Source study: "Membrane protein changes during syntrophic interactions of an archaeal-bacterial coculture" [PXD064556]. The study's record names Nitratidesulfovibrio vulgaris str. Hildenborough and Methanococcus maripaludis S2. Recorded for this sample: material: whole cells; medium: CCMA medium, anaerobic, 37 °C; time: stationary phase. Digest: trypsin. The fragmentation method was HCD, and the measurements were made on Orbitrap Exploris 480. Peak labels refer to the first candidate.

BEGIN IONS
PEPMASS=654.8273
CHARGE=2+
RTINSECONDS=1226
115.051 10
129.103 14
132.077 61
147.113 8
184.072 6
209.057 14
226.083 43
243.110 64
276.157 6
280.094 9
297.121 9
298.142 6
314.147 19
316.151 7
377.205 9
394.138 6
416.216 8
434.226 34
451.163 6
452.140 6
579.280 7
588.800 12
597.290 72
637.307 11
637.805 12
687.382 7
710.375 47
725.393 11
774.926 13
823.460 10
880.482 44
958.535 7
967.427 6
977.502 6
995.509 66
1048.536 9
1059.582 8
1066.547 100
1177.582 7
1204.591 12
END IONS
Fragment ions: 147.113 y1 +K, 276.157 y2 +E, 377.205 y3 +T, 434.226 y4 +G, 597.290 y5 +Y, 710.375 y6 +I, 823.460 y7 +L, 880.482 y8 +G, 995.509 y9 +D, 1066.547 y10 +A, 243.110 b2 +NQ, 314.147 b3 +A, 129.103 y1-H2O, 416.216 y4-H2O, 579.280 y5-H2O, 977.502 y9-H2O, 1048.536 y10-H2O, 1177.582 y11-NH3, 588.800 y11-H2O++, 226.083 b2-NH3, 297.121 b3-NH3
Proposed sequence: NQADGLIYGTEK [0.99]
Precursor mass error: +3.3 ppm
Intensity explained: 73%
Backbone bonds with an ion: 10 of 11
Source protein: Chaperone protein DnaK (dnaK, Q72DW8)
Observed mass: 1307.640 Da